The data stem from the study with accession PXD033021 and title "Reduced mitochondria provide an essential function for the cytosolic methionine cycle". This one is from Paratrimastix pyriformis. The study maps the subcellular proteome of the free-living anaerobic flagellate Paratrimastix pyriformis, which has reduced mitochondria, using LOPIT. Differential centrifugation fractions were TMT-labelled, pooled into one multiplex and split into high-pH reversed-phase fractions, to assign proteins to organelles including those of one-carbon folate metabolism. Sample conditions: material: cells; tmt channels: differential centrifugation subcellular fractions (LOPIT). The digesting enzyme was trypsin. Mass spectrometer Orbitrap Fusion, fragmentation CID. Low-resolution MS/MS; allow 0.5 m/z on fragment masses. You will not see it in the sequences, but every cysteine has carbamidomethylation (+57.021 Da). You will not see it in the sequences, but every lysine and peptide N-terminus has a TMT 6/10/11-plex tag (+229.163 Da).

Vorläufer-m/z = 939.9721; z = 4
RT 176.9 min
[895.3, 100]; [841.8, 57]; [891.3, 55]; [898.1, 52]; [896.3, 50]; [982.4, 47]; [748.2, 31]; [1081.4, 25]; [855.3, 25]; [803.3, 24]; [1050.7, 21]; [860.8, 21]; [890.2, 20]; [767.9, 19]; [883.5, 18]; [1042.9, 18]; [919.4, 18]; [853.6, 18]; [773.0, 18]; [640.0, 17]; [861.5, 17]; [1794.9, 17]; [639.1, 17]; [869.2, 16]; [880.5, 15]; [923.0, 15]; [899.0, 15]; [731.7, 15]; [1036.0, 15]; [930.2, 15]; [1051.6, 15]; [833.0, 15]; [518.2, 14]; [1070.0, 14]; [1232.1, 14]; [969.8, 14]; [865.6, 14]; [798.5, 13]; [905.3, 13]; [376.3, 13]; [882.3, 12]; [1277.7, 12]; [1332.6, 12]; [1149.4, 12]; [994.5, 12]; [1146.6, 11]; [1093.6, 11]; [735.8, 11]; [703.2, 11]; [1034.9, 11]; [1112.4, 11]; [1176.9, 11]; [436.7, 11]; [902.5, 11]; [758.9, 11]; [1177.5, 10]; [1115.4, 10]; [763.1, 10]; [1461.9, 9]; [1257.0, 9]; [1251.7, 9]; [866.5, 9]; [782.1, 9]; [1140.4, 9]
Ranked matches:
1. EETLTSCNIQEM(+15.99)LPGFVTPLGLSVFDDTIER - confident
Modifications: oxidation on M12 | Calculated mass: 3755.8477 Da | Mass error: +3.1 ppm | Share of listed intensity explained: 41% | Bonds covered: 13 of 30 | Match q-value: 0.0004 | Organism: Paratrimastix pyriformis | Measured neutral mass: 3755.859 Da | Order taken from the database: E1-T5, S6-I9, P14-G15, F16-V17, T18-L22, T28-R31
Interpreted peaks: y7 895.3, b12^2 841.8, b13^2 898.1, y7 13C 896.3, y18^2 982.4, y6 748.2, y9 1081.4, b5 803.3, b11^2 767.9, y4 518.2, y16^2 905.3, b9 1277.7, y8 994.5, y20^2 1112.4, y21^2 1176.9, y10-NH3 1177.5, y14^2 782.1